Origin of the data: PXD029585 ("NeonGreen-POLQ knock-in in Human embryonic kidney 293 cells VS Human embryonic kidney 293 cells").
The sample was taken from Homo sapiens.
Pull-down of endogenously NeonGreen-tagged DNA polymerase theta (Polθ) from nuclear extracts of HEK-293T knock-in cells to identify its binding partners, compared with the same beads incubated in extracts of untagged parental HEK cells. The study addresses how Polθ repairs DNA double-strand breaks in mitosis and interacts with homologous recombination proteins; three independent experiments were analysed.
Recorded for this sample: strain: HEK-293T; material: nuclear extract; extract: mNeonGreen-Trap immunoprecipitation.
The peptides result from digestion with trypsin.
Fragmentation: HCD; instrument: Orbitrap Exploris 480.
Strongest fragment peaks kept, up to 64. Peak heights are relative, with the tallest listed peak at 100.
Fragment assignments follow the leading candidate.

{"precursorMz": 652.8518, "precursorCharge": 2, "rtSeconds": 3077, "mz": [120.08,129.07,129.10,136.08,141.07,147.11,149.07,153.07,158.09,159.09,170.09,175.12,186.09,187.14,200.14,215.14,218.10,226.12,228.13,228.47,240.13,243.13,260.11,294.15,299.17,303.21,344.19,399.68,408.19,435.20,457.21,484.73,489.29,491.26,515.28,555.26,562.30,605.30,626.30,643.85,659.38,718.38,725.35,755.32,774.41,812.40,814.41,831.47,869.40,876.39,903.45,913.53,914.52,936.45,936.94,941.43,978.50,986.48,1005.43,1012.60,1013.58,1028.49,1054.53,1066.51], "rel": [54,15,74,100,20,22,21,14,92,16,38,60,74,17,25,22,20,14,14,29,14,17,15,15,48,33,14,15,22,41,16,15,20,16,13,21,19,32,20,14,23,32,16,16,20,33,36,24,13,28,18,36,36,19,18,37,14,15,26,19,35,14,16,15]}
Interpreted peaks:
- y1-NH3, 158.09
- y1, 175.12
- y11-CH4SO, 1013.58
- y8, 718.38
- y7, 605.30
- a2, 200.14
- y9, 831.47
- b4-NH3, 457.21
- y7-H2O²⁺, 294.15
- precursor-H2O²⁺, 643.85
- b2, 228.13
- y10, 978.50
Peptide: QVVM(ox)LLTAGSGGR
Match probability: 99%
Modifications: oxidation on M4; Molecular formula: C54H97N17O18S; Monoisotopic mass: 1303.6918 Da; Precursor mass error: -2.1 ppm; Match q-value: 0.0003; Taxon: Homo sapiens; Neutral mass: 1303.689 Da; Order not fixed by the main ion series: Q1-V2, T7-G12